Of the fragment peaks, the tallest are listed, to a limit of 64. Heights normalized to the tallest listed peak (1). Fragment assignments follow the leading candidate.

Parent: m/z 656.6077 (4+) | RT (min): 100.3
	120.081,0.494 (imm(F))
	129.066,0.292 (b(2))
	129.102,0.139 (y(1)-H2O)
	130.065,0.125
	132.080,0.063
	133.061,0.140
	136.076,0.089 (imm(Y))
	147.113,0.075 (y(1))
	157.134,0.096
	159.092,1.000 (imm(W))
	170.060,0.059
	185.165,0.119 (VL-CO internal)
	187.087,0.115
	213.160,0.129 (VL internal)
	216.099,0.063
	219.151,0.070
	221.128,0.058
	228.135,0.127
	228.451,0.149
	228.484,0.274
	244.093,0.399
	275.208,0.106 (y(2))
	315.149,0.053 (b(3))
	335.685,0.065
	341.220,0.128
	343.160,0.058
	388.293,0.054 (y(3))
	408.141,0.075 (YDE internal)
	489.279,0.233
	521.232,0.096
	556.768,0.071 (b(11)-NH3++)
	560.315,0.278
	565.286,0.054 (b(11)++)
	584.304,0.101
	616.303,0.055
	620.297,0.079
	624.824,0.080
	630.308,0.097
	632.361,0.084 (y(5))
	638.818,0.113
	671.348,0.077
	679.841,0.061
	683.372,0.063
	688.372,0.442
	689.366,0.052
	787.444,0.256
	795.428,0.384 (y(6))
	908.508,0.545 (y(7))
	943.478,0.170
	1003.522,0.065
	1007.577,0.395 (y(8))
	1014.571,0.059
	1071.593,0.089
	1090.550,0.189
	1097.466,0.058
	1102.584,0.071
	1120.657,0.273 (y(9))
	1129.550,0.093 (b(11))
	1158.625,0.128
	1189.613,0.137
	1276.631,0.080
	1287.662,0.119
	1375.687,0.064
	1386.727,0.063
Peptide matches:
1) GAWSNVLRGMGGAFVLVLYDEIKK 45%
2) GAWSNVLRGMGGAFVLVLYDELKK 45%
Observed mass: 2622.402 Da

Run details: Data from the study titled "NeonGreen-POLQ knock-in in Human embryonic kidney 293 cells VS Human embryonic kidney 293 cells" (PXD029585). The origin of the sample is Homo sapiens. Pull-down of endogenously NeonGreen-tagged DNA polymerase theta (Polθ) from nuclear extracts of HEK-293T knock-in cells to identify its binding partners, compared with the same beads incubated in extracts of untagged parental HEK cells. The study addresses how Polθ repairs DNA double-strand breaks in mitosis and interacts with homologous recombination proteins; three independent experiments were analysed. The sample: strain: HEK-293T; material: nuclear extract; extract: mNeonGreen-Trap immunoprecipitation. The proteins underwent trypsin digestion. The instrument in this experiment was Orbitrap Exploris 480; ions were fragmented by HCD.